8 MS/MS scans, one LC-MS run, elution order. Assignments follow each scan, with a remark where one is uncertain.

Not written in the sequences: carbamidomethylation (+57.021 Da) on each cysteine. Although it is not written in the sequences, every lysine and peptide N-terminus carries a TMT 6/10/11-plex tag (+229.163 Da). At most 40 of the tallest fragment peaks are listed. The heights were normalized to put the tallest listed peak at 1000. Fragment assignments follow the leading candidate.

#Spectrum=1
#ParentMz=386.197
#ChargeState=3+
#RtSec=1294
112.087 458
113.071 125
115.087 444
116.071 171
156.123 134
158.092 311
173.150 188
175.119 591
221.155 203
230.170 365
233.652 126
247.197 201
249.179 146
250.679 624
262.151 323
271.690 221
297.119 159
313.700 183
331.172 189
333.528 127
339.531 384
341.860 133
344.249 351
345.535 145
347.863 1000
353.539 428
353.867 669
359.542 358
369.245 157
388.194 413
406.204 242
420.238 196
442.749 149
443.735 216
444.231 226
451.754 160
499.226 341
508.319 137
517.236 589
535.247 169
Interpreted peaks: 112.087 imm R-NH3 | 158.092 y1-NH3 | 175.119 y1 | 230.170 cleaved tag | 262.151 y2 | 271.690 b2++ | 331.172 y3-H3PO4 | 353.539 p-H3PO4+++ | 388.194 y4-H3PO4 | 442.749 b6-H3PO4++ | 517.236 y5-H3PO4
Best match: RREGS[Phospho]SR, 50%; else RREGSS[Phospho]R, 35%
Organism: Plasmodium falciparum; Measured neutral mass: 1155.569 Da

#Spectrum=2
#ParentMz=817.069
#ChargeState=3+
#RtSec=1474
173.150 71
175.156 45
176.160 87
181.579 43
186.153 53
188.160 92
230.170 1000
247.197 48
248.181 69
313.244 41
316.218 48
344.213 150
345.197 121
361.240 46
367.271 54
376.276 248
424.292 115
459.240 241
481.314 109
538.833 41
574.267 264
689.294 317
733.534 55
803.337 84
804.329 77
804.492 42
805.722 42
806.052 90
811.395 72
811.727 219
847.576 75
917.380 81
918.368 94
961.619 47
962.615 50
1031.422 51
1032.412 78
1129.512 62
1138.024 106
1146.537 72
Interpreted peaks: 230.170 cleaved tag | 376.276 y1 | 481.314 y4++ | 811.395 p-NH3+++ | 961.619 y4 | 962.615 y4 isotope
Best match: RS[Phospho]SGSCDNSNNKNNK, 15%; else RSS[Phospho]GSCDNSNNKNNK, 10%; else RSSGS[Phospho]CDNSNNKNNK, 10%; else RSSGSCDNS[Phospho]NNKNNK, 5%
Measured neutral mass: 2448.185 Da

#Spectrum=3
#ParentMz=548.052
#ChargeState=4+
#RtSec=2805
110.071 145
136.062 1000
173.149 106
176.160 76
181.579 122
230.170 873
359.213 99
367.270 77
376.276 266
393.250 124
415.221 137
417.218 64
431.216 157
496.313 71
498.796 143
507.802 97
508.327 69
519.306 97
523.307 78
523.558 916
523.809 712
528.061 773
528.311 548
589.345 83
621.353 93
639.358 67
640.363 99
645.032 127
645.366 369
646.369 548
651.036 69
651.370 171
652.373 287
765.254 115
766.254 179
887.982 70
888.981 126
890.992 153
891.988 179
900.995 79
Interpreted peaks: 230.170 cleaved tag | 359.213 b1 | 367.270 y2++ | 376.276 y1 | 393.250 b3-H3PO4++ | 496.313 y4++ | 523.558 p-H3PO4++++ | 523.809 p-H3PO4++++ isotope | 589.345 y6++
Best match: EKS[Phospho]EGEEEKK, 90%
Calculated mass: 2188.1800 Da; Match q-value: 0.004; Organism: Plasmodium falciparum; Measured neutral mass: 2188.179 Da

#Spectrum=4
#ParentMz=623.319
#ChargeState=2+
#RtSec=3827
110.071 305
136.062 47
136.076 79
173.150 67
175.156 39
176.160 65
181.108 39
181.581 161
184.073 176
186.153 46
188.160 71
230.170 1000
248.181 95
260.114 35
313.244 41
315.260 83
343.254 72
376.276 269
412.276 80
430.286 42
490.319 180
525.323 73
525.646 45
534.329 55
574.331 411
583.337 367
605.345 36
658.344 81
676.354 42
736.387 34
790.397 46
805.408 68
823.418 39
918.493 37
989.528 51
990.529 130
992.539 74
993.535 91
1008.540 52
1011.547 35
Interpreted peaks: none
Best match: unidentified
Measured neutral mass: 1244.623 Da

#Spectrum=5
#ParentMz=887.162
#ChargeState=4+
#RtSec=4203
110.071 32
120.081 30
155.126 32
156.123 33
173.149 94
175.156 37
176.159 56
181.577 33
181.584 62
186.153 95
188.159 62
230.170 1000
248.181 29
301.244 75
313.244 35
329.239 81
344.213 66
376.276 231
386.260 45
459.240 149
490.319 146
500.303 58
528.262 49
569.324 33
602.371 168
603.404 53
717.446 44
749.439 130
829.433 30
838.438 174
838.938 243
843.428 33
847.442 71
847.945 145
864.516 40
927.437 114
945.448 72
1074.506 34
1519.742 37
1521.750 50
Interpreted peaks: 120.081 imm F | 230.170 cleaved tag | 344.213 b1 | 376.276 y1 | 459.240 b2 | 490.319 y2 | 528.262 b3-H3PO4 | 603.404 y3 | 717.446 y4 | 864.516 y5
Best match: NDS[Phospho]ENDS[Phospho]KNDKENDNDFNINK, 90%
Calculated mass: 3544.6168 Da; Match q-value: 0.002; Organism: Plasmodium falciparum; Measured neutral mass: 3544.619 Da

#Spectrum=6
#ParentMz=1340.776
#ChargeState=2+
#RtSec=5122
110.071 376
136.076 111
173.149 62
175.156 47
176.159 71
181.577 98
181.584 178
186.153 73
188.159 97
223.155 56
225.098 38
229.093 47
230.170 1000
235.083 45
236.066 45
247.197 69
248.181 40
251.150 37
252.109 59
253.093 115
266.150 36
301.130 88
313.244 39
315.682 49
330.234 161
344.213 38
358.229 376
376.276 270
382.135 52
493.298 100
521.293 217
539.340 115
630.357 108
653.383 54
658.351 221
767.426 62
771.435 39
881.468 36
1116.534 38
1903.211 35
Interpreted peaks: none
Best match: unknown
Measured neutral mass: 2679.537 Da

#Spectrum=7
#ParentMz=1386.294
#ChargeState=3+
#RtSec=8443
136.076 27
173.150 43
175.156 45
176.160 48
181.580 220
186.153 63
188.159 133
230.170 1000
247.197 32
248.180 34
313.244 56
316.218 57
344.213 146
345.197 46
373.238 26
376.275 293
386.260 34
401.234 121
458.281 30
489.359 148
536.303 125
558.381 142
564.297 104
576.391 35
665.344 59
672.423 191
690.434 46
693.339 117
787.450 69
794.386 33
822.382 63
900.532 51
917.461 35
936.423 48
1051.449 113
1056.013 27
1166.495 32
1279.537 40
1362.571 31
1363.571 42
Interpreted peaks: none
Best match: no peptide assigned
Measured neutral mass: 4155.860 Da

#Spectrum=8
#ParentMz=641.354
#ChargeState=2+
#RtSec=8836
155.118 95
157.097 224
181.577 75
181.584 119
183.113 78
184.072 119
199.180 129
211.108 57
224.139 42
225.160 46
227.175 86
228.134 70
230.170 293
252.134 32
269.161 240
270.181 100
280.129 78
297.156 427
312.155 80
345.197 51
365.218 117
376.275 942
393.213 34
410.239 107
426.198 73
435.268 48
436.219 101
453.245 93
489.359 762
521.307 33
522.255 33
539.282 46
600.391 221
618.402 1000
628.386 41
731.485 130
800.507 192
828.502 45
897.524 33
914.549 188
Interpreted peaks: none
Best match: unassigned
Measured neutral mass: 1280.693 Da

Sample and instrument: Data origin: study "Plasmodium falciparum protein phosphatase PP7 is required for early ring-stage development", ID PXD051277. The origin of the sample is Plasmodium falciparum 3D7. Sample details: strain: 3D7 DiCre PP7-HA:loxP; material: schizonts (saponin-lysed parasite pellet); medium: RPMI 1640 with Albumax II in human erythrocytes; extract: SMOAC phosphopeptide enrichment, basic reversed-phase fractionation; tmt channels: vehicle (DMSO) vs rapamycin-induced PP7 disruption, 5 each; fraction: fraction 4. Digestion protease: trypsin. Instrument: Orbitrap Eclipse; fragmentation: HCD.